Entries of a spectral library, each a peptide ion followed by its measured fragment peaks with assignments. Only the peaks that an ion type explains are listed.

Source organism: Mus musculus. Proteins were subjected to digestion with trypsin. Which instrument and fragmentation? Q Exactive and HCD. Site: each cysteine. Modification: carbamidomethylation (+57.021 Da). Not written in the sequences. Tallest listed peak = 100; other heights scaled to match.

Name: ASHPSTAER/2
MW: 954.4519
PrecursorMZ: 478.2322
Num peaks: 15
131.0817 6 a2
158.0921 6 y1-17
175.1185 18 y1
225.0979 3 internal SH
235.1190 7 internal HP
278.1244 11 b3-18
296.1351 10 b3
330.6701 6 y6(2+)
390.1907 7 y7-18(2+)
399.1996 2 y7(2+)
563.2761 11 y5
642.3212 6 y6-18
643.3079 6 y6-17
660.3312 100 y6
797.3782 7 y7
Chance of being right: 0.99

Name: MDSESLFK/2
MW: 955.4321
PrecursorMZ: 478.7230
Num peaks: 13
120.0810 100 imm. F
129.1024 76 y1-18
130.0864 44 y1-17
147.1127 75 y1
219.0800 23 a2
247.0746 19 b2
286.1028 28 internal SES-18
294.1810 63 y2
304.1131 22 internal SES
419.1415 19 internal DSES
494.2967 29 y4
710.3731 38 y6
825.3982 46 y7
Chance of being right: 0.99

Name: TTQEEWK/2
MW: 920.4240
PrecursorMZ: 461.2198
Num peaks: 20
129.1023 31 y1-18
130.0864 100 y1-17
147.1128 34 y1
159.0916 41 imm. W
175.1053 32 a2
185.0914 11 b2-18
203.1026 11 b2
230.1129 9 internal TQ
240.0978 9 internal QE-18
258.1087 8 internal QE
316.1662 12 y2-17
333.1919 45 y2
369.1409 13 internal QEE-18
387.1507 12 internal QEE
444.2255 18 y3-18
591.2767 21 y4
701.3244 14 y5-18
702.3093 25 y5-17
719.3351 13 y5
820.3810 8 y6
Chance of being right: 0.99

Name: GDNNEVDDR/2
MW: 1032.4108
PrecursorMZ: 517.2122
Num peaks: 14
145.0609 7 a2
158.0925 9 y1-17
173.0560 12 b2
175.1189 72 y1
273.1194 7 y2-17
290.1457 100 y2
388.1473 7 y3-17
405.1727 71 y3
504.2411 55 y4
615.2741 17 y5-18
633.2844 30 y5
747.3291 17 y6
844.3373 10 y7-17
861.3700 8 y7
Chance of being right: 0.99

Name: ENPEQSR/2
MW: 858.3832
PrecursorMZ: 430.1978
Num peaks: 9
158.0923 23 y1-17
175.1189 100 y1
226.0817 14 b2-18
262.1503 10 y2
308.6557 37 y5(2+)
390.2102 32 y3
501.2401 10 y4-18
519.2520 30 y4
616.3045 77 y5
Chance of being right: 0.99